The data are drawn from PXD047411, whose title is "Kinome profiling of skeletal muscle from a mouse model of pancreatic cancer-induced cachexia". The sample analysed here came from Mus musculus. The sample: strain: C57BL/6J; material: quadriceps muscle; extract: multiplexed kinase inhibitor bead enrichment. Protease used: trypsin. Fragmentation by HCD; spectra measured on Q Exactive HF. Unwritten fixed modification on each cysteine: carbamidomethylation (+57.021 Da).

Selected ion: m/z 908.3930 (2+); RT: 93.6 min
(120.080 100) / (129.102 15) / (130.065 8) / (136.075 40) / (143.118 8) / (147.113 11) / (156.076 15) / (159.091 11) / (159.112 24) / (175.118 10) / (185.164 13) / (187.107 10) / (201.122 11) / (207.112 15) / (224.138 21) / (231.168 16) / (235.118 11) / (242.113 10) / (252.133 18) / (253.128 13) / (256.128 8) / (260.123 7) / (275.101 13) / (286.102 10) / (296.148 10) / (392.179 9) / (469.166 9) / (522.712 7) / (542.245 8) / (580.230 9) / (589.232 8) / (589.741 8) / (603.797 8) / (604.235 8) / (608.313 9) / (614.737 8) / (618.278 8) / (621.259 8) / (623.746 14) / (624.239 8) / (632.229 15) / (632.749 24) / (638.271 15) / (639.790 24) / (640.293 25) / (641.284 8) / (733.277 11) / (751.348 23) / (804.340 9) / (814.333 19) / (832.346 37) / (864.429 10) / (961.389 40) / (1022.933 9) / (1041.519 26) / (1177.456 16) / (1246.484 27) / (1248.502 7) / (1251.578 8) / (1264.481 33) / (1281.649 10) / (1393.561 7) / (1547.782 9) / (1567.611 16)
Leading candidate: TDDHYTVETDSFSSVL (almost certain, 99%)
PTMs: none | Formula: C78H114N18O32 | Theoretical neutral mass: 1814.7847 Da | Intensity explained: 51% | Protein: Titin (Ttn, A2ASS6) | Residues: 19342-19357 | Taxon: Mus musculus | Neutral mass: 1814.771 Da | Termini: one end was not made by the enzyme
Ion assignments: 120.080 = imm F; 961.389 = b8; 136.075 = imm Y; 832.346 = b7; 1264.481 = b11; 1246.484 = b11-H2O; 632.749 = b11²⁺; 159.112 = internal-SV-CO; 814.333 = b7-H2O; 1567.611 = b14-H2O; 1177.456 = b10; 231.168 = y2; 632.229 = b5; 623.746 = b11-H2O²⁺; 201.122 = internal-TV; 733.277 = b6; 187.107 = internal-SV; 469.166 = b4; 580.230 = b10-H2O²⁺; 589.232 = b10²⁺; 604.235 = a5; 522.712 = b9-H2O²⁺; 1393.561 = b12-H2O